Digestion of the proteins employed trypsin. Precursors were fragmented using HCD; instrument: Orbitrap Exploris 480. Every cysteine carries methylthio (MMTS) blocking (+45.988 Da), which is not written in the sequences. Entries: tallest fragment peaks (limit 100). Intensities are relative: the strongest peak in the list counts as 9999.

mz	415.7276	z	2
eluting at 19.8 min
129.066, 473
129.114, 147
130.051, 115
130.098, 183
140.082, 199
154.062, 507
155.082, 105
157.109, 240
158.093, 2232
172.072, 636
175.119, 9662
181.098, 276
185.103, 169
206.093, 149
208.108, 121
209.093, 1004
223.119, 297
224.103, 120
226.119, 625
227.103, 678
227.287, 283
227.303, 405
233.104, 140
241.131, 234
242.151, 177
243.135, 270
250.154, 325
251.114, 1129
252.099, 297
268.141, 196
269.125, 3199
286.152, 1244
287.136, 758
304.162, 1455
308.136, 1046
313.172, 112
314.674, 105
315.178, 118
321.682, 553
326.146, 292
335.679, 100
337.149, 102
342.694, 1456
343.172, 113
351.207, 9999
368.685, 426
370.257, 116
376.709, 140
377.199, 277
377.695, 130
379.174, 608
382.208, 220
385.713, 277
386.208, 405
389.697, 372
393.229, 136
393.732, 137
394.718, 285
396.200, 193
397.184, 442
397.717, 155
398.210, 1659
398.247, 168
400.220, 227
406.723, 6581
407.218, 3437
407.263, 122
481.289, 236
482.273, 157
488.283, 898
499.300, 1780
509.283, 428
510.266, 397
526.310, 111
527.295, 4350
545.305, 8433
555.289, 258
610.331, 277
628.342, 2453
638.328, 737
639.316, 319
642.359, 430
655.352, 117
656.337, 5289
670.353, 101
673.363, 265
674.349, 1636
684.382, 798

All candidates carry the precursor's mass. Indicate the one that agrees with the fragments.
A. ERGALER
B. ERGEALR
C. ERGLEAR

Select A (ERGALER). Matched b and y ions per candidate: 9 for A, 7 for B and 7 for C.

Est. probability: 98%
Matched peaks:
mz,ion
129.066,int. GA
129.114,imm(R)
157.109,y1-H2O
158.093,y1-NH3
175.119,y1
242.151,int. GAL
243.135,int. LE
268.141,b2-H2O
269.125,b2-NH3
286.152,b2
287.136,y2-NH3
304.162,y2
315.178,a3
326.146,b3-NH3
342.694,y6-NH3(2+)
343.172,b3
351.207,y6(2+)
396.200,b4-H2O
397.184,b4-NH3
400.220,y3-NH3
406.723,p-H2O(2+)
407.218,p-NH3(2+)
488.283,y4
499.300,a5
509.283,b5-H2O
510.266,b5-NH3
527.295,b5
545.305,y5
628.342,a6
638.328,b6-H2O
639.316,b6-NH3
656.337,b6
684.382,y6-NH3